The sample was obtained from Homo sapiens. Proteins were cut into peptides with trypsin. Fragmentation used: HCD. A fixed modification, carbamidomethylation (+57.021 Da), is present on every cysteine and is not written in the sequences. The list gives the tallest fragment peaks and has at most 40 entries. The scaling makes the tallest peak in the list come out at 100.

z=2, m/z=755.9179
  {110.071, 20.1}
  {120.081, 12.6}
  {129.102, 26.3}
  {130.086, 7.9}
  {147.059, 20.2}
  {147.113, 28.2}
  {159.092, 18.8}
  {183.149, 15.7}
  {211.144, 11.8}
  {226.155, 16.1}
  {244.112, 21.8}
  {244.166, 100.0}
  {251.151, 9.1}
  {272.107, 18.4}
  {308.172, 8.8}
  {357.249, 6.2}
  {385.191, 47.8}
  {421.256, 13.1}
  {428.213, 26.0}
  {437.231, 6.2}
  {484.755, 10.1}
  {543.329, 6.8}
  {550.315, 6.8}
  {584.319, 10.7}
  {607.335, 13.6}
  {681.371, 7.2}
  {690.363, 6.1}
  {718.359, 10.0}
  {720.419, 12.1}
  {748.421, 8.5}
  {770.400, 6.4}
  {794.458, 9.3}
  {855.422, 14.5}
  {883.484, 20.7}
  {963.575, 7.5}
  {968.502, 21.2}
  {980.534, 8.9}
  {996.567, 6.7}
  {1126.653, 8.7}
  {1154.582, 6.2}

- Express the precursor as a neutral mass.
  Computed: 1509.821 Da. Method: (m/z − 1.00728) × 2.

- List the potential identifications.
  (carb)-MPLYGLHLWLPK
Estimated probability: 0.99

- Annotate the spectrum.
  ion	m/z
imm(H)	110.071
y1-H2O	129.102
y1-NH3	130.086
a1	147.059
y1	147.113
imm(W)	159.092
int(PL-CO)	183.149
int(PL)	211.144
y2-H2O	226.155
a2	244.112
y2	244.166
int(LH)	251.151
b2	272.107
int(GLH)	308.172
y3	357.249
b3	385.191
int(GLHL)	421.256
b7²⁺	428.213
int(HLW)	437.231
b8²⁺	484.755
y4	543.329
int(LHLW)	550.315
int(PLYGLH)	681.371
a6	690.363
b6	718.359
b7	855.422
y8	963.575
b8	968.502
b9	1154.582

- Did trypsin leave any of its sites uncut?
  None present.

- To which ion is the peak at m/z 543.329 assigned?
  That's y4 at m/z 543.329, in other words the last 4 residues (WLPK), charge 1+.